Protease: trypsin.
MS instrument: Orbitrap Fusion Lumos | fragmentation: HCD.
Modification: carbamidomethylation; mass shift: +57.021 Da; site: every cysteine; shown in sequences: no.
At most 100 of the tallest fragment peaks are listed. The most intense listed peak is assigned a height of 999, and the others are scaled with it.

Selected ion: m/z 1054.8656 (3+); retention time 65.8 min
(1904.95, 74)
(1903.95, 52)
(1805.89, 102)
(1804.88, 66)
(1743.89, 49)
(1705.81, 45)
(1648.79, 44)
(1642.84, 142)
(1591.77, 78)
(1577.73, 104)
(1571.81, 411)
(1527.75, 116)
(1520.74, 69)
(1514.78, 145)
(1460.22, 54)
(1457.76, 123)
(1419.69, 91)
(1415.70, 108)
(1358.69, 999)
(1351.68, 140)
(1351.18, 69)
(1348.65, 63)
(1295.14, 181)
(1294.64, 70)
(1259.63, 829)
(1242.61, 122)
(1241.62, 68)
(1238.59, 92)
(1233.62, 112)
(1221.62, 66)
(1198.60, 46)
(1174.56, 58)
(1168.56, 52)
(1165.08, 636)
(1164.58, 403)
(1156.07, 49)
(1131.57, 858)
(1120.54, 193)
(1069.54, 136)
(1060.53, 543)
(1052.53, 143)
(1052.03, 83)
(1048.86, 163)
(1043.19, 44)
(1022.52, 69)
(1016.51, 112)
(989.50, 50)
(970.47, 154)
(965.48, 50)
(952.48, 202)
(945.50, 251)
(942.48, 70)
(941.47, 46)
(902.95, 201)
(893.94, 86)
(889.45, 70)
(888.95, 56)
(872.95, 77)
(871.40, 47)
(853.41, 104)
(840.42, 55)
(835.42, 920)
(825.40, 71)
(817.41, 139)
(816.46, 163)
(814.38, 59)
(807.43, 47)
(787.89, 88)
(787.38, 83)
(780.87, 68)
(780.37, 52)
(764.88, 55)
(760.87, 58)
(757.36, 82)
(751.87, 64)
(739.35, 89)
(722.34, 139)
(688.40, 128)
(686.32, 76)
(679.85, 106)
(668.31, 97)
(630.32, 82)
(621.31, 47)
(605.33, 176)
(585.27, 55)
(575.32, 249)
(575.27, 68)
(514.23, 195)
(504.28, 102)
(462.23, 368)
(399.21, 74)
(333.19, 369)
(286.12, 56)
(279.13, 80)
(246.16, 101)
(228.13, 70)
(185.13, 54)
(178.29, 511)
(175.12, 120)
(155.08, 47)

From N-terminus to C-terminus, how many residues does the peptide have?
30 residues in total.

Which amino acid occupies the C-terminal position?
Arginine, R.

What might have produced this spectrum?
* TETKDFLPGMLDATAGGVVQADEQLLESAR (confident)

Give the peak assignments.
y(12) = 1358.69, b(7) = 835.42, y(10) = 1131.57, y(11) = 1259.63, y(23)(2+)+i = 1165.08, y(9) = 1060.53, y(15) = 1571.81, y(23)(2+) = 1164.58, y(3) = 333.19, y(4) = 462.23, y(8) = 945.50, y(5) = 575.32, b(19)(2+) = 952.48, b(18)(2+) = 902.95, internal-PGMLD = 514.23, b(10) = 1120.54, b(25)(2+)+i = 1295.14, y(7) = 816.46, prec-18(3+) = 1048.86, y(14) = 1514.78, b(21)(2+)+i = 1052.53, y(16) = 1642.84, b(26)(2+)+i = 1351.68, b(7)-18 = 817.41, b(6) = 722.34, y(6) = 688.40, y(13) = 1457.76, y(11)-17 = 1242.61, y(1) = 175.12, b(20)(2+) = 1016.51, b(11) = 1233.62, b(27)(2+) = 1415.70, y(12)(2+) = 679.85, b(17)(2+) = 853.41, b(18)+i = 1805.89, internal-KDFL = 504.28, y(2) = 246.16, b(13) = 1419.69, b(15)-18(2+)+i = 787.89, b(18)-18(2+) = 893.94, b(21)(2+) = 1052.03, b(15)-18(2+) = 787.38, y(11)(2+) = 630.32, b(5)-18(2+) = 279.13, b(15) = 1591.77, b(19)+i = 1904.95, internal-LPGM = 399.21, b(25)(2+) = 1294.64, internal-VQ = 228.13, b(14) = 1520.74, b(26)(2+) = 1351.18, y(11)-18 = 1241.62, b(5) = 575.27, b(18) = 1804.88, b(14)-18(2+) = 751.87, b(12) = 1348.65, b(14)(2+) = 760.87, internal-PGM = 286.12, internal-PGMLDA = 585.27, b(19) = 1903.95, y(19)(2+) = 965.48, b(9) = 989.50, y(17) = 1743.89, y(23)-17(2+) = 1156.07, y(11)-18(2+) = 621.31, internal-PG = 155.08, a(7) = 807.43, b(17) = 1705.81, b(16) = 1648.79